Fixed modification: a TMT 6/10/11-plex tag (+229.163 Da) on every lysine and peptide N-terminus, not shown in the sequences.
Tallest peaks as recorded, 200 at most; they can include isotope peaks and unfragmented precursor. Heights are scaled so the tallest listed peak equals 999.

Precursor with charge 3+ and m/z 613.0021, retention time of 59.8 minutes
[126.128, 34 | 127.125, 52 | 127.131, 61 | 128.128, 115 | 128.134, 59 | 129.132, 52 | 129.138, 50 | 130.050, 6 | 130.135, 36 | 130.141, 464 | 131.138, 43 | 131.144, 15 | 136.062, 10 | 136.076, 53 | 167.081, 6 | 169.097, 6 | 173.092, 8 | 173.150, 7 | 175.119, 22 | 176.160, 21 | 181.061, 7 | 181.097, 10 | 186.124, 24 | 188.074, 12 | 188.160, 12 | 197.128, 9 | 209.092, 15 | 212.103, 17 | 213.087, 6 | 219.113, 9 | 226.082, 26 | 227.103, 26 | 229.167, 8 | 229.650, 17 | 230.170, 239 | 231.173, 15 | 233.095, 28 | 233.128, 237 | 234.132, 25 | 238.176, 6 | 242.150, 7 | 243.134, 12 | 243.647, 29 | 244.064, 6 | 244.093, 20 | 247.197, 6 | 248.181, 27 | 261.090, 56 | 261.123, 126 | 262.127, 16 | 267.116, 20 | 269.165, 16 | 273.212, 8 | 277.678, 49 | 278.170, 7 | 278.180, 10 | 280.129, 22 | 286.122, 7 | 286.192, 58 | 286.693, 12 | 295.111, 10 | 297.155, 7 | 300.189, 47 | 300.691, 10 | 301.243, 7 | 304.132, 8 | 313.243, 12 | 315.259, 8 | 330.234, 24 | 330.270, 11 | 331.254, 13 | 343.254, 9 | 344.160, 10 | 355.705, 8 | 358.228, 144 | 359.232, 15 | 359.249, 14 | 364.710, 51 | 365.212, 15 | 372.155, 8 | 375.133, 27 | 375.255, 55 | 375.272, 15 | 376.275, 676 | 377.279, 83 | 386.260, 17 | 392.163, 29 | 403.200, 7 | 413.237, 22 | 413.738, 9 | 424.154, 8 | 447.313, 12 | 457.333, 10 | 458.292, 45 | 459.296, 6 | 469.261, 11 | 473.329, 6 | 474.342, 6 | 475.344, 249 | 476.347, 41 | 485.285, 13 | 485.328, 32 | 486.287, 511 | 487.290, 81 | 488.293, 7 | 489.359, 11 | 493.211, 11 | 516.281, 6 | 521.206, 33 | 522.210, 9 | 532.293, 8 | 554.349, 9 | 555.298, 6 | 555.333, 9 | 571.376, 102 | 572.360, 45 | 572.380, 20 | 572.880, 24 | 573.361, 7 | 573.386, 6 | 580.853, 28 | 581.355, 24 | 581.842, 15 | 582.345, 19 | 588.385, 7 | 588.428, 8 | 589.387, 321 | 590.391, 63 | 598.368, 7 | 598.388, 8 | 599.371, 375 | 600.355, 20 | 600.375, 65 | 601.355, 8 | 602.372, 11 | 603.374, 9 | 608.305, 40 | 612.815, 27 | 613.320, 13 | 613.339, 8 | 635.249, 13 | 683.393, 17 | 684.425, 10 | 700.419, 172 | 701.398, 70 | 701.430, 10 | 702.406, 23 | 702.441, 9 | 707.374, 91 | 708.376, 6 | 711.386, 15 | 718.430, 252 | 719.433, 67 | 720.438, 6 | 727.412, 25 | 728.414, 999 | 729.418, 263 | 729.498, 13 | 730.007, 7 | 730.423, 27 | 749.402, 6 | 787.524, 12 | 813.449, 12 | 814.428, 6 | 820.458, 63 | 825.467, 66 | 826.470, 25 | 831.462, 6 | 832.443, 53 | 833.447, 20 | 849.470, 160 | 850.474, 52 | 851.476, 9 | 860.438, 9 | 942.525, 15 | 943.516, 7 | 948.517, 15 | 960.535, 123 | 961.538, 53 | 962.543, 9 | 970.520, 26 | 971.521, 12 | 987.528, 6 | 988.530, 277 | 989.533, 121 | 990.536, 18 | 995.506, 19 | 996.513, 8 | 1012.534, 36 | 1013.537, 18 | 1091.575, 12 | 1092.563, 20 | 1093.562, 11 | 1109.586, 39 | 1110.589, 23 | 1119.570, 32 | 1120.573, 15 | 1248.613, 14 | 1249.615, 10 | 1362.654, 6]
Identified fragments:
ion	m/z
y1 +K	376.275
y2 +V	475.344
y2^2	238.176
y3 +N	589.387
y4 +E	718.430
y5 +M	849.470
y6 +Y	1012.534
y7 +P	1109.586
y7^2	555.298
b1 +Q	358.228
b2 +Q	486.287
b3 +I	599.371
b4 +E	728.414
b5 +P	825.467
b6 +Y	988.530
b7 +M	1119.570
b8 +E	1248.613
b9 +N	1362.654
y1-17	359.249
y2-18	457.333
y3-17	572.360
y4-18	700.419
y4-17	701.398
y5-18	831.462
y5-17	832.443
y6-17	995.506
y7-18	1091.575
y7-17	1092.563
b2-17	469.261
b3-17	582.345
b4-17	711.386
b6-18	970.520
a1	330.234
a2	458.292
a3	571.376
a6	960.535
int(EP-18)	209.092
int(EN-18)	226.082
int(EP)	227.103
int(ME-28)	233.095
int(PY-28)	233.128
int(QI)	242.150
int(IE)	243.134
int(EN)	244.093
int(ME)	261.090
int(PY)	261.123
int(YM-28)	267.116
int(YM)	295.111
int(MEN)	375.133
int(PYM)	392.163
int(YME)	424.154
int(EPYM)	521.206
int(PYMEN)	635.249
imm. Y	136.076
cleaved tag	230.170
reporter ion	126.128
reporter ion	127.125
reporter ion	127.131
reporter ion	128.128
reporter ion	128.134
reporter ion	129.132
reporter ion	129.138
reporter ion	130.135
reporter ion	130.141
reporter ion	131.138
reporter ion	131.144
cleaved tag 13C	231.173
int(PY-28) 13C	234.132
int(PY) 13C	262.127
b1 13C	359.232
y1 13C	377.279
a2 13C	459.296
y2 13C	476.347
b2 13C	487.290
b2 13C2	488.293
int(EPYM) 13C	522.210
a3 13C	572.380
y3-17 13C	573.361
a3 13C2	573.386
y3 13C	590.391
b3 13C	600.375
y4-17 13C	702.406
y4 13C	719.433
y4 13C2	720.438
b4 13C	729.418
b4 13C2	730.423
b5 13C	826.470
y5-17 13C	833.447
y5 13C	850.474
y5 13C2	851.476
a6 13C	961.538
a6 13C2	962.543
b6-18 13C	971.521
b6 13C	989.533
b6 13C2	990.536
y6-17 13C	996.513
y6 13C	1013.537
y7-17 13C	1093.562
y7 13C	1110.589
b7 13C	1120.573
b8 13C	1249.615
Suggested sequence: QQIEPYMENVK (very high)
Molecular formula: C76[13C]8H135N17[15N]2O24S | Share of listed intensity explained: 84% | Bond coverage: 10 of 10 | Observed mass: 1835.984 Da | Residues the ladder does not order: none

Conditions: The sample was prepared from Drosophila melanogaster. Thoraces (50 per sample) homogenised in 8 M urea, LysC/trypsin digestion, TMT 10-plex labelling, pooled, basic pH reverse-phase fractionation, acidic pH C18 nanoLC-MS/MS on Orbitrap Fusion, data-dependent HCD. Sample conditions: run type: fraction series; strain: w1118; material: thorax (skeletal muscle), male; mixed conditions: age 1 week and 8 weeks; fraction: 12. Digestion: trypsin. Fragmentation by HCD; spectra measured on Orbitrap Fusion.